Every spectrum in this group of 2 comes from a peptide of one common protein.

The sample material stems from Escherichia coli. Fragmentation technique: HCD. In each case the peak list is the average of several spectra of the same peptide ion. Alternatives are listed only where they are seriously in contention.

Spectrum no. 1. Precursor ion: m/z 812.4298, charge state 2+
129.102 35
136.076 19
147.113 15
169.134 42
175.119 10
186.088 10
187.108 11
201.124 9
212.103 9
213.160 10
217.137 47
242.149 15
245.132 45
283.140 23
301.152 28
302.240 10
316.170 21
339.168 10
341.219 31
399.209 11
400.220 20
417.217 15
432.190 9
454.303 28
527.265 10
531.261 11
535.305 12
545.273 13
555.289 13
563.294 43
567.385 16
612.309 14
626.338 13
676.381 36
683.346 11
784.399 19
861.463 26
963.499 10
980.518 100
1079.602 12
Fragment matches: 555.289: y5; 612.309: y6; 683.346: y7; 784.399: y8; 980.518: y10; 245.132: b2; 316.170: b3; 417.217: b4; 545.273: b5; 400.220: y4-H2O; 963.499: y10-NH3; 399.209: b4-H2O; 527.265: b5-H2O; 626.338: b6-H2O; 217.137: a2; 186.088: internal NA; 201.124: internal VT; 283.140: internal ATQ-H2O; 301.152: internal ATQ; 432.190: internal MATQ; 563.294: internal PVTAGH
Proposed peptide: LMATQVPVTAGHINAT, very strong, 99%

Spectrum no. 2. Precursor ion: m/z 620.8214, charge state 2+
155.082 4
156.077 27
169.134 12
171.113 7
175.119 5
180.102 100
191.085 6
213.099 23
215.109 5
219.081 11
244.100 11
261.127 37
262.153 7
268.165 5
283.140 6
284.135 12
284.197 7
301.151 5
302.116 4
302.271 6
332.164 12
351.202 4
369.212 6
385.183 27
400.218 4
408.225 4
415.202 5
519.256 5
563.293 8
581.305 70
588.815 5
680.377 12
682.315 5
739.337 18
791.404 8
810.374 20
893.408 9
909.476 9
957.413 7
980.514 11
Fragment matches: 156.077: y1; 213.099: y2; 284.135: y3; 385.183: y4; 581.305: y6; 680.377: y7; 909.476: y9; 980.514: y10; 261.127: b2; 332.164: b3; 563.293: y6-H2O; 791.404: y8-NH3; 268.165: b3-CH4SO; 369.212: b4-CH4SO; 415.202: b4-H2O; 588.815: precursor-CH4SO²⁺; 191.085: internal M(+15.99)A-CO; 219.081: internal M(+15.99)A; 283.140: internal ATQ-H2O; 301.151: internal ATQ; 400.218: internal ATQV
Proposed peptide: LM(+15.99)ATQVPVTAGH, very strong, 99%

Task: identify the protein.
Protein FimF (fimF, P08189).

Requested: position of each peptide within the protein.
LMATQVPVTAGH (153-164), LMATQVPVTAGHINAT (153-168).

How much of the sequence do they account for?
covered=16; length=176 residues; coverage=9%